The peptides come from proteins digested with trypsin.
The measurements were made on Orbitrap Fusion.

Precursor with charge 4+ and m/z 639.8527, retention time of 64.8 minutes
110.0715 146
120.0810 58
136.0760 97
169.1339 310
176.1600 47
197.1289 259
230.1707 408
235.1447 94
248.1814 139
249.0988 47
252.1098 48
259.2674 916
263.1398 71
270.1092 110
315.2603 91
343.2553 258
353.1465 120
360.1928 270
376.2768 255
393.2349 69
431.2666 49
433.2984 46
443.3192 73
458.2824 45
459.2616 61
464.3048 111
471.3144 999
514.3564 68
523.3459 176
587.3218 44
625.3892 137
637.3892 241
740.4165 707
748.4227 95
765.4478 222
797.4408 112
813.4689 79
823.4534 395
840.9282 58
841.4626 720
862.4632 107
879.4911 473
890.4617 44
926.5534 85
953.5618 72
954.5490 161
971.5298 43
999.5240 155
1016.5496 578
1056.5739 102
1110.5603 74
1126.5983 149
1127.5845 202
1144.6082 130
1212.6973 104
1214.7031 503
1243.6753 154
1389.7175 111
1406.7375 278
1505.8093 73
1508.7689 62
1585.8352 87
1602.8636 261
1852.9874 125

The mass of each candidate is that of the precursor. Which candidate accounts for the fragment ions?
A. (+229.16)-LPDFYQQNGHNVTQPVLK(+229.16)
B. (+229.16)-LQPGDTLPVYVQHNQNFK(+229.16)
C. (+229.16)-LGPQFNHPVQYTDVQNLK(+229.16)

Chosen: B ((+229.16)-LQPGDTLPVYVQHNQNFK(+229.16)).

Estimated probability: 99%
Identified fragments: 376.28: y1 | 523.35: y2 | 637.39: y3 | 765.45: y4 | 879.49: y5 | 1016.55: y6 | 1144.61: y7 | 1243.68: y8 | 1406.74: y9 | 1505.81: y10 | 1602.86: y11 | 343.26: b1 | 471.31: b2 | 625.39: b4 | 740.42: b5 | 841.46: b6 | 954.55: b7 | 748.42: y4-NH3 | 862.46: y5-NH3 | 999.52: y6-NH3 | 1127.58: y7-NH3 | 1389.72: y9-NH3 | 1585.84: y11-NH3 | 823.45: b6-H2O | 315.26: a1 | 443.32: a2 | 813.47: a6 | 926.55: a7 | 169.13: internal PV-CO | 197.13: internal PV | 235.14: internal VY-CO | 252.11: internal HN | 263.14: internal VY | 270.11: internal PGD | 360.19: internal PVY | 459.26: internal PVYV | 587.32: internal PVYVQ | 110.07: immonium H | 120.08: immonium F | 136.08: immonium Y | 230.17: intact tag